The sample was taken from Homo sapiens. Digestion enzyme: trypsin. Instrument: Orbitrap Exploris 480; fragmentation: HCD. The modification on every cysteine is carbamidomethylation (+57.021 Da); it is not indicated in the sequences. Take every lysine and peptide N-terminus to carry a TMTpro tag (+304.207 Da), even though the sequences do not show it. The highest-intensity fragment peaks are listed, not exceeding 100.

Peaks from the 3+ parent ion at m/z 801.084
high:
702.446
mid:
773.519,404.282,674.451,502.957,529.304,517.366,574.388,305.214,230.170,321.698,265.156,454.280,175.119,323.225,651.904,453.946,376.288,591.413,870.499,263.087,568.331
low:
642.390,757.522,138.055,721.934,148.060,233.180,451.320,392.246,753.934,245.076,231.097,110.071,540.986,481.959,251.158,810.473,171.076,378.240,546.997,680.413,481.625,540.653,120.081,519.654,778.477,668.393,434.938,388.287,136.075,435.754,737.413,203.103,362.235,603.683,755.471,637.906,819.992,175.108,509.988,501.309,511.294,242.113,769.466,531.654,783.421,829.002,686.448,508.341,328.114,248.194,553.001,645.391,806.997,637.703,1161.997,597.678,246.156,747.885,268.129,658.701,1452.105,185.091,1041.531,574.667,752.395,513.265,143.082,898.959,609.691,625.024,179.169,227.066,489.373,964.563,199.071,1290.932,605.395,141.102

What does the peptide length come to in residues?
Number of residues: 16.

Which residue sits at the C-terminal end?
It is glutamate (E).

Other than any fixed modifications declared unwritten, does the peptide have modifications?
Yes. The peptide carries the following: oxidation on M8.

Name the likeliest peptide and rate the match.
SHLIDKGM(ox)LTSTTEDE [confident, 99%]

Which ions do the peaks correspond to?
110.071 → Imm-H
148.060 → y1
245.076 → y2-18
263.087 → y2
265.156 → b2(2+)
305.214 → intact tag
321.698 → b3(2+)
378.240 → b4(2+)
392.246 → b1
435.754 → b5(2+)
501.309 → a2
511.294 → b2-18
529.304 → b2
642.390 → b3
651.904 → b6(2+)
680.413 → b7(2+)
753.934 → b8(2+)
755.471 → b4
810.473 → b9(2+)
870.499 → b5

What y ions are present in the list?
y1 and y2.

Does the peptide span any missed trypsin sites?
Count: 1. Location: after K6.